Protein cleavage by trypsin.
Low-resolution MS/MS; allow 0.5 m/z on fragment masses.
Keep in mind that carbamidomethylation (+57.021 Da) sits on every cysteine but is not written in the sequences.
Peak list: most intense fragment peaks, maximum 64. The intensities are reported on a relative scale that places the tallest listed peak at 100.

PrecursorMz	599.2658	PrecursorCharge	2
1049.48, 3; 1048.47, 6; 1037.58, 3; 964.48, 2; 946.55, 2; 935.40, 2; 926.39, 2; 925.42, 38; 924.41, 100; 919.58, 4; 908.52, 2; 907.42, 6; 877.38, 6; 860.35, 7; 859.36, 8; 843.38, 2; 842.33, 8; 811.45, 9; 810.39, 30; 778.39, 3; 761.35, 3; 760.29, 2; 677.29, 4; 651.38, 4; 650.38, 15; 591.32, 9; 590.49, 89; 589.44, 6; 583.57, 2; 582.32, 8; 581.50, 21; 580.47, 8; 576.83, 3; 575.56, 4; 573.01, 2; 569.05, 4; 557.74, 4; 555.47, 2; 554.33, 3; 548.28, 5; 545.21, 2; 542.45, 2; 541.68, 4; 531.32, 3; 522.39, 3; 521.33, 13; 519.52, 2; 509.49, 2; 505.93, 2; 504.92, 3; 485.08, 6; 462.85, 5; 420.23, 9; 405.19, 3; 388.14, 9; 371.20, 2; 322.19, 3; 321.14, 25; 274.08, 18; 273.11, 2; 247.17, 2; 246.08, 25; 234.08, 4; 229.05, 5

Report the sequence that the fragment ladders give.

The precursor ion (m/z 599.2658, charge 2+) has a neutral mass of 1196.517 Da.

With water plus a proton (19.018) as the starting point, the y ladder from the C-terminus reads:
y2 234.08: +215.06 = perhaps K/Q + S, or N + T (order unknown)
y3 321.14: +87.06 = S
y4 420.23: +99.09 = V
y5 521.33: +101.10 = T
y6 650.38: +129.05 = E
y7 810.39: +160.01 = C(+57.02)
y8 924.41: +114.02 = N
y9 1037.58: +113.17 = L/I
Difference between MH+ and the last y ion: 159.94 = C(+57.02)

b series | from N-terminus | start H+ (1.007):
b2 274.08: +273.07 = perhaps C(+57.02) + L/I, or S + W (order unknown)
b3 388.14: +114.06 = N
b4 548.28: +160.14 = C(+57.02)
b5 677.29: +129.01 = E
b6 778.39: +101.10 = T
b7 877.38: +98.99 = V
b8 964.48: +87.10 = S
MH+ - H2O - last b ion: 215.03 = perhaps K/Q + S, or N + T (order unknown)

Combined: CLNCETVS{215.06}. These steps give only the mass of each gap. L = Leu or Ile.

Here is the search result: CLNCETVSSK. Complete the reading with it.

SK accounts for the 215.06 gap (calc. 215.127).
The whole peptide comes to 1196.517 Da, against 1196.517 measured.

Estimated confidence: confident, 99%
Identified fragments:
ion	m/z
y_2	234.08
y_3	321.14
y_4	420.23
y_5	521.33
y_6	650.38
y_7	810.39
y_8	924.41
y_9	1037.58
b_2	274.08
b_3	388.14
b_4	548.28
b_5	677.29
b_6	778.39
b_7	877.38
b_8	964.48
y_8-NH3	907.42
b_3-NH3	371.20
b_4-NH3	531.32
b_6-H2O	760.29
b_6-NH3	761.35
b_7-H2O	859.36
a_2	246.08
precursor-H2O^2	590.49
y_5 M+1	522.39
y_6 M+1	651.38
y_7 M+1	811.45
y_8-NH3 M+1	908.52
y_8 M+1	925.42